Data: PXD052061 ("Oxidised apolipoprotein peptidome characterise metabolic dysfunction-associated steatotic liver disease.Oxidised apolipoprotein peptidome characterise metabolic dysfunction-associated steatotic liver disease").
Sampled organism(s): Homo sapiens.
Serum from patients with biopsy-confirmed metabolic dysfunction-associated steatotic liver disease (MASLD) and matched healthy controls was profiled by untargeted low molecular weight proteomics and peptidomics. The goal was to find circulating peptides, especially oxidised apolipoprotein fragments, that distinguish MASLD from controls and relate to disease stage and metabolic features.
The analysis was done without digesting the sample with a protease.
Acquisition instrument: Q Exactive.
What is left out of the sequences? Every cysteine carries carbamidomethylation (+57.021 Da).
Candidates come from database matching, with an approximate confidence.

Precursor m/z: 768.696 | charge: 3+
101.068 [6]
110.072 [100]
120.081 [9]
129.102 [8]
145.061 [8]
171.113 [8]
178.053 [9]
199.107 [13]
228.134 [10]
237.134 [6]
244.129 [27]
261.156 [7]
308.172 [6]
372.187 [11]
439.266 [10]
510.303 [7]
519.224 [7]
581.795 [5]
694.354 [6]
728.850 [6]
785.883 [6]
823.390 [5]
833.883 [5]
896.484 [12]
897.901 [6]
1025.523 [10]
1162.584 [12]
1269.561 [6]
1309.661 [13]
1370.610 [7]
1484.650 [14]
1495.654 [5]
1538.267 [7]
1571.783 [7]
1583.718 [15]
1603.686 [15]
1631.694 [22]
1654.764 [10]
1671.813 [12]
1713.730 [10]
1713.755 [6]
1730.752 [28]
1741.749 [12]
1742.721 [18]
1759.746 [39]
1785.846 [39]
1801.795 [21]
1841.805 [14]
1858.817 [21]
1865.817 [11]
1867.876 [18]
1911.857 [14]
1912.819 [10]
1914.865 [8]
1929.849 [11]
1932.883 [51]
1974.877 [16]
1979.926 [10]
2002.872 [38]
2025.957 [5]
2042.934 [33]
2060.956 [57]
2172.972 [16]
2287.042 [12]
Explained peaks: 439.266 (y4), 510.303 (y5), 896.484 (y9), 1025.523 (y10), 1162.584 (y11), 581.795 (y11++), 1309.661 (y12), 785.883 (y14++), 1671.813 (y15), 1785.846 (y16), 1932.883 (y17), 2060.956 (y18), 145.061 (b2), 244.129 (b3), 372.187 (b4), 519.224 (b5), 1865.817 (b17), 2002.872 (b18), 2172.972 (b20), 1914.865 (y17-H2O), 2042.934 (y18-H2O), 1974.877 (a18), 171.113 (int(GL)), 228.134 (int(VQ)), 237.134 (int(HV)), 308.172 (int(AHV)), 110.072 (imm(H)), 120.081 (imm(F))
Leading candidate: SGVQM[Oxidation]NTNFFHESGLEAHVAL
Probability correct: 99%
Runners-up: none in contention
PTMs: oxidation on M5
Intensity explained: 56%
Bonds covered: 14 of 20
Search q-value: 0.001
Protein: Apolipoprotein B-100 (APOB, P04114)
Residues: 897-917
Organism: Homo sapiens
Neutral mass: 2303.066 Da